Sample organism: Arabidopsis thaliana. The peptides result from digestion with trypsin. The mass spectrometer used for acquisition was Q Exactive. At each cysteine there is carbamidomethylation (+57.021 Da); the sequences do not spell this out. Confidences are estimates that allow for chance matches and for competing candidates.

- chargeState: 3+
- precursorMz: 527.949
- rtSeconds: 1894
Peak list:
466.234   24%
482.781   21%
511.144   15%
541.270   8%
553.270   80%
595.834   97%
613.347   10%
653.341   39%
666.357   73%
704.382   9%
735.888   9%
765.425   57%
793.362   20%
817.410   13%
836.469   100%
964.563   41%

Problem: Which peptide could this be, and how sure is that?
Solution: {"LYDPEKAVLSYAGR": "99%"}

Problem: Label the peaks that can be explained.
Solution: 836.469 [y8] | 595.834 [y11++] | 553.270 [y5] | 666.357 [y6] | 765.425 [y7] | 964.563 [y9] | 653.341 [y12++] | 466.234 [y4] | 482.781 [y9++] | 817.410 [b7]

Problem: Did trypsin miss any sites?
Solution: Total missed: 1 (after K6).

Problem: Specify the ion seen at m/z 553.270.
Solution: The ion at m/z 553.270 is y5, corresponding to the last 5 residues (SYAGR), charge 1+.